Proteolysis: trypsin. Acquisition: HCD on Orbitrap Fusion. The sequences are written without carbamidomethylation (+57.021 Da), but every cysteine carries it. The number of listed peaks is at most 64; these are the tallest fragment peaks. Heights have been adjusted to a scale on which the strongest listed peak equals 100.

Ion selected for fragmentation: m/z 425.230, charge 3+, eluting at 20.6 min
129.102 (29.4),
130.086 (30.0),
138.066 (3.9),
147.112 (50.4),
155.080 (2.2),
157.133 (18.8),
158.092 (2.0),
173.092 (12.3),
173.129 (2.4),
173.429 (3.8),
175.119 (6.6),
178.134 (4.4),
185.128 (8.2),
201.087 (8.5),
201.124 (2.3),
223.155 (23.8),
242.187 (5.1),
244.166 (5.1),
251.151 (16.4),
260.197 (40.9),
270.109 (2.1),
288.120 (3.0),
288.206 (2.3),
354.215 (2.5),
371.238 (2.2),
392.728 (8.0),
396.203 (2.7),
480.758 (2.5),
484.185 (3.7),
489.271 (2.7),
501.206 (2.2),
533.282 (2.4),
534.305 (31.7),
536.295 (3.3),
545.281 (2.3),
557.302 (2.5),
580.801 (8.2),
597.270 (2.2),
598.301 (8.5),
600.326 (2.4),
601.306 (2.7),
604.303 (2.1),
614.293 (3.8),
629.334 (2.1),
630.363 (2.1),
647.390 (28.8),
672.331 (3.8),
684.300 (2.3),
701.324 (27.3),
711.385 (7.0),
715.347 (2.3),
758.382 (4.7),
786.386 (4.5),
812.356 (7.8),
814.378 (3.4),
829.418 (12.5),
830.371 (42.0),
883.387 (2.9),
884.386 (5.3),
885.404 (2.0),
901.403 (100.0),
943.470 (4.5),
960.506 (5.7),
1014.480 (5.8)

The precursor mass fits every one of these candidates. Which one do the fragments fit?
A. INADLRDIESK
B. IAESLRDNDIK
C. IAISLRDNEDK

Answer: B
The matched b and y ions number 2 for A, 10 for B and 4 for C.

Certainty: high, 99%
Interpreted peaks: 129.102 = y1-H2O | 130.086 = y1-NH3 | 147.112 = y1 | 157.133 = a2 | 185.128 = b2 | 242.187 = y2-H2O | 260.197 = y2 | 270.109 = AES-H2O internal | 288.120 = AES internal | 480.758 = y8²⁺ | 489.271 = y4 | 501.206 = RDND internal | 545.281 = y9²⁺ | 580.801 = y10²⁺ | 604.303 = y5 | 943.470 = y8-NH3 | 960.506 = y8 | 1014.480 = b9